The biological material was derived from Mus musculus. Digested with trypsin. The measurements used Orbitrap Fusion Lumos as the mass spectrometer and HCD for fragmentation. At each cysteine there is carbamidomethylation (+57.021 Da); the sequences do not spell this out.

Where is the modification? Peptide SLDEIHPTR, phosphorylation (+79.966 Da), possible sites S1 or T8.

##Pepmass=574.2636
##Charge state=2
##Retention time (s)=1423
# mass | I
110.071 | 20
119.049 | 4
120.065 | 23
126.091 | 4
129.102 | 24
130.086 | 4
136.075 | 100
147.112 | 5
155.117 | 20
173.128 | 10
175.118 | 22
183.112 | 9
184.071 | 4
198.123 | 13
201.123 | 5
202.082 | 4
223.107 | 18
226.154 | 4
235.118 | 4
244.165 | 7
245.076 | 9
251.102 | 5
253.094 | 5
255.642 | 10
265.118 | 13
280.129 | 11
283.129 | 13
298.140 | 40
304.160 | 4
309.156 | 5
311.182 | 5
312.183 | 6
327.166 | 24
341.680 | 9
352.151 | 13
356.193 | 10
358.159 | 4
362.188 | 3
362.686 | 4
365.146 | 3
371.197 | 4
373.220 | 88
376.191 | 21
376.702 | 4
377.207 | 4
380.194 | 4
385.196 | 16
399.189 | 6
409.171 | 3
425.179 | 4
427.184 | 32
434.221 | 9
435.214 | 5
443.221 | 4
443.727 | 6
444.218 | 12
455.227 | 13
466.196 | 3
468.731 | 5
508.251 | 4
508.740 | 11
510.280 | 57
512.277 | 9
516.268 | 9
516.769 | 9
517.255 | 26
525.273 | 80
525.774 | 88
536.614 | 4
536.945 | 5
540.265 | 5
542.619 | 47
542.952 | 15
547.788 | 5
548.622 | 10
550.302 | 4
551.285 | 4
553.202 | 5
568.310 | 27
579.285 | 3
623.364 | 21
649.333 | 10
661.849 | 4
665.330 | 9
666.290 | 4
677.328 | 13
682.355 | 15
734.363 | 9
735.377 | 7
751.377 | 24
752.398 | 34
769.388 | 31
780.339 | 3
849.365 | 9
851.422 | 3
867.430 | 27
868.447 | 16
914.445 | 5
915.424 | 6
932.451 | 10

The site is S1, that is, S[+79.9663]LDEIHPTR. Judged by y3 at 373.220, y4 at 510.280 and y6 at 752.398, the fit is to S1 and not to T8.

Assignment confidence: 0.99
Peak identities:
  110.071 immonium H
  175.118 y1
  183.112 b2-H3PO4
  253.094 a2
  255.642 y4(2+)
  298.140 b3-H3PO4
  312.183 y5(2+)
  356.193 y3-NH3
  358.159 int. LDE
  373.220 y3
  376.702 y6(2+)
  380.194 int. EIH
  427.184 b4-H3PO4
  434.221 y7(2+)
  510.280 y4
  525.273 prec-H3PO4(2+)
  525.774 prec-H3PO4(2+)+i
  540.265 b5-H3PO4
  623.364 y5
  677.328 b6-H3PO4
  735.377 y6-NH3
  752.398 y6
  867.430 y7